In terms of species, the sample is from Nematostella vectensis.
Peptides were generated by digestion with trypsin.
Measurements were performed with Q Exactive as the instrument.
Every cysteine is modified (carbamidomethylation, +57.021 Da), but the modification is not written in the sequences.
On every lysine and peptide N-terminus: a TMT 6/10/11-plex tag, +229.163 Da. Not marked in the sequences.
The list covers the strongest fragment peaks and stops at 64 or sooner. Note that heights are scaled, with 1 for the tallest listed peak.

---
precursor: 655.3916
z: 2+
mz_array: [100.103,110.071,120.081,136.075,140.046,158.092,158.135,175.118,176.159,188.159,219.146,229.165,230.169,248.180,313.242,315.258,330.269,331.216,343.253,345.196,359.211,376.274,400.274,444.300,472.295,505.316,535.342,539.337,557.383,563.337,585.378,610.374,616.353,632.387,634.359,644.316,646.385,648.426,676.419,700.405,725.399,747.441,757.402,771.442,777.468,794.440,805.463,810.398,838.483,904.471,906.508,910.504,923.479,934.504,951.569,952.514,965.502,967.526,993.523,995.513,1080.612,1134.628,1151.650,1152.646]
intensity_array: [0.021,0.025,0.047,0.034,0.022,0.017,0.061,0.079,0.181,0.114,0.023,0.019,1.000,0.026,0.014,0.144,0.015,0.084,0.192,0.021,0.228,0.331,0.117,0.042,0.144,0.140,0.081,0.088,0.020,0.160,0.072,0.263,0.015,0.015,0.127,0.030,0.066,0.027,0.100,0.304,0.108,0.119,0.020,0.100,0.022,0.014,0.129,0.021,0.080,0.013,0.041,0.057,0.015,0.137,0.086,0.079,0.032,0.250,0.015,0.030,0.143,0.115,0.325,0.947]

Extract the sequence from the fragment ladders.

Converting the precursor at m/z 655.3916 (2+) to neutral mass gives 1308.769 Da.

y-ion series, C-terminus onward, starting at 19.018 (water plus a proton):
y1 376.274: +357.256 = K(+229.16)
y2 505.316: +129.042 = E
y3 634.359: +129.043 = E
y4 747.441: +113.082 = L/I
y5 910.504: +163.063 = Y
y6 967.526: +57.022 = G
Step from the final y ion to the whole peptide (MH+): 342.25 = L/I with the terminal +229.16

b series, N-terminal end first, starting from the mass of a proton (1.007):
b1 343.253: +342.246 = L/I with the terminal +229.16
b2 400.274: +57.021 = G
b3 563.337: +163.063 = Y
b4 676.419: +113.082 = L/I
b5 805.463: +129.044 = E
b6 934.504: +129.041 = E
The last b ion falls 357.26 short of MH+ minus water, which corresponds to K(+229.16)

The peptide in the match is LGYLEEK, at 1308.769 Da by calculation. The steps do not tell L from I, so the letters chosen there are not shown by the ladders.

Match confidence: 0.99
Assigned peaks:
376.274,y1 +K
505.316,y2 +E
634.359,y3 +E
747.441,y4 +L
910.504,y5 +Y
967.526,y6 +G
343.253,b1 +L
400.274,b2 +G
563.337,b3 +Y
676.419,b4 +L
805.463,b5 +E
934.504,b6 +E
616.353,y3-H2O
315.258,a1
535.342,a3
648.426,a4
777.468,a5
906.508,a6
646.385,prec-H2O^2
136.075,immonium Y
230.169,intact tag